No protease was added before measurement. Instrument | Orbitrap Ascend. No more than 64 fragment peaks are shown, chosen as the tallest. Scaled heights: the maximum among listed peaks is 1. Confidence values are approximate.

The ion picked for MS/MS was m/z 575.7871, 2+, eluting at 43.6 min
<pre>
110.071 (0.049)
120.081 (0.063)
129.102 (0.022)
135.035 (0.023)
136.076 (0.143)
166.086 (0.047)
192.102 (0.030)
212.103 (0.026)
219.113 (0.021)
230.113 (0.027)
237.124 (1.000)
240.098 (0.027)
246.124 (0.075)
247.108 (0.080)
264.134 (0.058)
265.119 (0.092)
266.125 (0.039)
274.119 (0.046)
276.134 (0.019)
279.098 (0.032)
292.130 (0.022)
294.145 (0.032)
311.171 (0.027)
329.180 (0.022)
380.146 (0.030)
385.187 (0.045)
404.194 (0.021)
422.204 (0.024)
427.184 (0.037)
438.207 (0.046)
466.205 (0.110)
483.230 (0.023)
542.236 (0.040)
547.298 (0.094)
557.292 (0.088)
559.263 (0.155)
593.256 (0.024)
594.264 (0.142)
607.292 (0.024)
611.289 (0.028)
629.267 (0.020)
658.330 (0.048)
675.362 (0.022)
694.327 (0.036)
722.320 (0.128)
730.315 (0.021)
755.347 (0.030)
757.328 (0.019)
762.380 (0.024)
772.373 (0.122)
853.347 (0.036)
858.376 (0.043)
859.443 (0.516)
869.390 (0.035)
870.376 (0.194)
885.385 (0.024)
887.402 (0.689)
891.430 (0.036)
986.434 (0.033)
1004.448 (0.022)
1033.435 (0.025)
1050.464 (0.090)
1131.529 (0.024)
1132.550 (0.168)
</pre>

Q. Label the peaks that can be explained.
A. 166.086: y1, 547.298: y4, 675.362: y5, 859.443: y7, 292.130: b2, 658.330: y5-NH3, 274.119: b2-H2O, 264.134: a2, 120.081: imm F, 136.076: imm Y

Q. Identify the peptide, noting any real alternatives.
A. QYPSQPQRF (very likely)
Probably mixed in: TYDNVHQQF [z=2] - 265.119: b2, 294.145: y2, 380.146: b3, 422.204: y3, 559.263: y4, 593.256: b5, 730.315: b6, 772.373: y6, 858.376: b7, 887.402: y7, 986.434: b8, 1050.464: y8